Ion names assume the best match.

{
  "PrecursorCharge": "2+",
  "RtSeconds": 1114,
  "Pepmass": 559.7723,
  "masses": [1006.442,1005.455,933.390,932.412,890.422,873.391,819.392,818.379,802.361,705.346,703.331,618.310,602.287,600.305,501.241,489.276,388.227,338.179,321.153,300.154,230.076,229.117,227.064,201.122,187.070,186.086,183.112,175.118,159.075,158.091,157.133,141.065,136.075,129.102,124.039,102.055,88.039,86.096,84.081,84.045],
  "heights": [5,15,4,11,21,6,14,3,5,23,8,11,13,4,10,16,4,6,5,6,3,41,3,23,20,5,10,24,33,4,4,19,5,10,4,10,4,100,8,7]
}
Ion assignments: 84.05 = imm. E-H2O, 86.10 = imm. L/I, 88.04 = imm. D, 102.06 = imm. E, 158.09 = y1-NH3, 159.08 = internal DA-CO, 175.12 = y1, 186.09 = internal AN, 187.07 = internal DA, 201.12 = a2, 229.12 = b2, 300.15 = b3, 388.23 = y3, 489.28 = y4, 600.31 = y5-H2O, 618.31 = y5, 705.35 = y6, 802.36 = y7-NH3, 819.39 = y7, 873.39 = y8-NH3, 890.42 = y8, 1005.46 = y9
Ranking:
#1 IDANSETNVR (99%)
Calculated mass: 1117.5364 Da | Backbone bonds with an ion: 8 of 9 | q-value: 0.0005 | Protein's organism: Nitrospira moscoviensis | Measured neutral mass: 1117.530 Da | Residues whose order the peaks leave open: N8-V9

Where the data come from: Sample organism: Nitrospira moscoviensis. Experimental condition: run type: fraction series; strain: M-1; genome: NZ_CP011801.1; material: cells; medium: NOB mineral salts medium with nitrite; setting: membrane bioreactor, steady state; extract: soluble protein fraction, high pH reversed-phase fractionated; fraction: high pH fraction 1. The sample was digested using trypsin. Spectra were acquired on Q Exactive.